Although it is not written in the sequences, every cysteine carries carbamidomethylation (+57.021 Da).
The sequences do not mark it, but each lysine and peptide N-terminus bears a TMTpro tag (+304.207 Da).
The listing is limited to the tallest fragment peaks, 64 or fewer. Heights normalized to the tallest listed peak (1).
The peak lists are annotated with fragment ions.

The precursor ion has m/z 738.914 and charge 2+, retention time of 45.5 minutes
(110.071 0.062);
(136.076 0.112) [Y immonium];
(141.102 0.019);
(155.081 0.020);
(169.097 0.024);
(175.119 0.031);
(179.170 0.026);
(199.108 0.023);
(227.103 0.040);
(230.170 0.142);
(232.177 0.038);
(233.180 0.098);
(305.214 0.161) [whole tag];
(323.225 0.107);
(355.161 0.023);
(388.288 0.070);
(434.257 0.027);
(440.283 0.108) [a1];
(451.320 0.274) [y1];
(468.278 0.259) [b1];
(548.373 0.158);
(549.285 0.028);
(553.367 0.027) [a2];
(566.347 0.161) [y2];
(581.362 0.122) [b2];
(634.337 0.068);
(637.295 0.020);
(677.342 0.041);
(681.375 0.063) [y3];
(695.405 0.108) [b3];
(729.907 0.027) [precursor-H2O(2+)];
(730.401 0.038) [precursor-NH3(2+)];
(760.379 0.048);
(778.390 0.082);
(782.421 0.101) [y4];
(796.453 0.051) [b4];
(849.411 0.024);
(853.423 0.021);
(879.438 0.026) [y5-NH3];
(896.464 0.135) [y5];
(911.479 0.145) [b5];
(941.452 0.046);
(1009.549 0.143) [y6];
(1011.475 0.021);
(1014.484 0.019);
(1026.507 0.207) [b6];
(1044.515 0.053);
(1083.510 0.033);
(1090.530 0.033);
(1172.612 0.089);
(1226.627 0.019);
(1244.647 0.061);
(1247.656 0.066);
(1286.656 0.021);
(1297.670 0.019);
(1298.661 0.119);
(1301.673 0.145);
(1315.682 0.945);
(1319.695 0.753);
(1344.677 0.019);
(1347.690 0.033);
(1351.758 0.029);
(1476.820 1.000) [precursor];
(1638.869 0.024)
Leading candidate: YLNTDDK 99%
Cleavages seen: 6 of 6

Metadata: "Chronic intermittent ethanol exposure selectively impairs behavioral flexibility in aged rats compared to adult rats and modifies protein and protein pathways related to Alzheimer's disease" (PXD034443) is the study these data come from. The analysed material came from Rattus norvegicus. The sample: material: hippocampus; time: aged (70 weeks old at start); tmt mix: ethanol gavage and water gavage rats; fraction: 2. Digestion protease: trypsin. The mass spectrometer was Q Exactive HF.